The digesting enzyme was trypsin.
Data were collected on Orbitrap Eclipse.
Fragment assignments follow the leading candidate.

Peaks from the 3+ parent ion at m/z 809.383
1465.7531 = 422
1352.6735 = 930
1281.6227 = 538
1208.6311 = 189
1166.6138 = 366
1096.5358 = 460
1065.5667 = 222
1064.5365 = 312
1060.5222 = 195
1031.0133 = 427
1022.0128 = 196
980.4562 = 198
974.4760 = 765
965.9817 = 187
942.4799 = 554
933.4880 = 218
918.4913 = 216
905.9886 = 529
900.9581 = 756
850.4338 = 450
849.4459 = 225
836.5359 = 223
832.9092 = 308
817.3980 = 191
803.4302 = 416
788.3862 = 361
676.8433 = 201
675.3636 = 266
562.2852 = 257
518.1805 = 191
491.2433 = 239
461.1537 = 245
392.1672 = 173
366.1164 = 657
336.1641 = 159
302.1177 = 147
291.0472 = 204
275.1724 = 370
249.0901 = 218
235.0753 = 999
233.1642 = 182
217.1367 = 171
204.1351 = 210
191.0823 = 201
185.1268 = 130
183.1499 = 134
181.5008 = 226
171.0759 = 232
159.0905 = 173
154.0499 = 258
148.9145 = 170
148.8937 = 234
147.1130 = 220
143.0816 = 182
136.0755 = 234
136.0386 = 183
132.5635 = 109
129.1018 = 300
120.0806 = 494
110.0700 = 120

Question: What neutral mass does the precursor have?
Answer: Applying (m/z − 1.00728) × 3 yields 2425.127 Da.

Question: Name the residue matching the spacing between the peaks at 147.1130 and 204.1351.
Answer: For a gap of 57.0221, the match is glycine (G), with residue mass 57.0215.

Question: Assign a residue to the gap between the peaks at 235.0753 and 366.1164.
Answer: Taking the difference yields 131.0411, in agreement with methionine (M), residue mass 131.0405.

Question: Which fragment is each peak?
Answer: [(120.0806, "imm. F"), (129.1018, "y1-18"), (147.1130, "y1"), (171.0759, "b2-64"), (204.1351, "y2"), (235.0753, "b2"), (249.0901, "int M[Oxidation]T"), (275.1724, "y3"), (302.1177, "b3-64"), (366.1164, "b3"), (392.1672, "int M[Oxidation]MI"), (491.2433, "y5"), (562.2852, "y6"), (675.3636, "y7"), (676.8433, "y13^2"), (850.4338, "y16^2"), (900.9581, "y17^2"), (918.4913, "y9"), (942.4799, "y18-64^2"), (974.4760, "y18^2"), (1022.0128, "y19-18^2"), (1031.0133, "y19^2"), (1064.5365, "y20-64^2"), (1065.5667, "y10"), (1096.5358, "y20^2"), (1166.6138, "y11"), (1352.6735, "y13"), (1465.7531, "y14")]

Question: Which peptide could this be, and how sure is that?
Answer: SM[Oxidation]MIM[Oxidation]TSFIADTFDKIASEAGK
Probability: 99%
Could also be: none

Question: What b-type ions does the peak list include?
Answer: b2 and b3.

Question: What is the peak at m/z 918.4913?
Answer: m/z 918.4913 is identified as y9, representing the last 9 residues (DKIASEAGK), charge 1+.